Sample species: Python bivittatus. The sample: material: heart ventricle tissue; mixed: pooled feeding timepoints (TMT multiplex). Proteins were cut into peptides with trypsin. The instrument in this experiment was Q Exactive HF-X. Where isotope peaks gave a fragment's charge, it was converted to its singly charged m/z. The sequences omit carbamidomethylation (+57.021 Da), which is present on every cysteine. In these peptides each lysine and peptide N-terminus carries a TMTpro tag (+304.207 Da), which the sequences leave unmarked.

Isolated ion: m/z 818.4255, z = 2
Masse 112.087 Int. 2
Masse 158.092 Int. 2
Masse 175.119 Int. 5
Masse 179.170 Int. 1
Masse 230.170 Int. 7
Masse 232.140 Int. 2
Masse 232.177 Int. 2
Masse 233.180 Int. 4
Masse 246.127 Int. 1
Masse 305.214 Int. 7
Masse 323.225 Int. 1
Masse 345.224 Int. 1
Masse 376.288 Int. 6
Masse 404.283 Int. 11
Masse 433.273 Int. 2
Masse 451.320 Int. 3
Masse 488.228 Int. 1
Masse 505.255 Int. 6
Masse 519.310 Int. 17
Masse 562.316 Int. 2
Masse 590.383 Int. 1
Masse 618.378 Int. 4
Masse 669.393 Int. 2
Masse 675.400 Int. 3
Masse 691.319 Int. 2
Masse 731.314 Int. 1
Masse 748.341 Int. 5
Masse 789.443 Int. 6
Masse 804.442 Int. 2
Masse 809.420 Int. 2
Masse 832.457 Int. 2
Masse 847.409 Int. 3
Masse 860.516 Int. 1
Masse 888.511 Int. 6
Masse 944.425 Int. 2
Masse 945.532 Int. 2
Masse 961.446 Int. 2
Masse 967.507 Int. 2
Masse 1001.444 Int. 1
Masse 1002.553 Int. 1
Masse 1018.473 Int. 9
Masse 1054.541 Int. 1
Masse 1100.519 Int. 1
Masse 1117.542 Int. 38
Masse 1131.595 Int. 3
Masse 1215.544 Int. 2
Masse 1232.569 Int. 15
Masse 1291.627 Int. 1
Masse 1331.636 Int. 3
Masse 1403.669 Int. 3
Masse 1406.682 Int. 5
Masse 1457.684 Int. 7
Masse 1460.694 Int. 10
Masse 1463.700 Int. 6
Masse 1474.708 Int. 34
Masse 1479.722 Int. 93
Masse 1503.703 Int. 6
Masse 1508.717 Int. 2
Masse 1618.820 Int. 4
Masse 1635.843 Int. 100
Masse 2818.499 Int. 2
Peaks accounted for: 175.12 [y1 +R] | 232.14 [y2 +G] | 345.22 [y3 +L] | 505.26 [y4 +C] | 691.32 [y6 +GE] | 748.34 [y7 +G] | 847.41 [y8 +V] | 961.45 [y9 +N] | 1018.47 [y10 +G] | 1117.54 [y11 +V] | 1232.57 [y12 +D] | 404.28 [b1 +V] | 519.31 [b2 +D] | 618.38 [b3 +V] | 675.40 [b4 +G] | 789.44 [b5 +N] | 888.51 [b6 +V] | 945.53 [b7 +G] | 1002.55 [b8 +G] | 1131.60 [b9 +E] | 1291.63 [b10 +C] | 158.09 [y1-NH3] | 488.23 [y4-NH3] | 731.31 [y7-NH3] | 944.43 [y9-NH3] | 1001.44 [y10-NH3] | 1100.52 [y11-NH3] | 1215.54 [y12-NH3] | 376.29 [a1] | 590.38 [a3] | 860.52 [a6] | 809.42 [parent-H2O^2] | 1635.84 [parent] | 112.09 [Imm-R-NH3] | 305.21 [tag ion]
Sequence: VDVGNVGGECLGR (99%)
Modifications: only the fixed ones
Monoisotopic mass: 1634.8371 Da
Backbone bonds with an ion: 12 of 12
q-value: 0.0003
Protein match: Hemoglobin subunit beta-like (LOC103062685, A0A9F2RFP6)
Residues: 19-31
Species: Python bivittatus
Measured neutral mass: 1634.836 Da
Residues the ladder does not order: none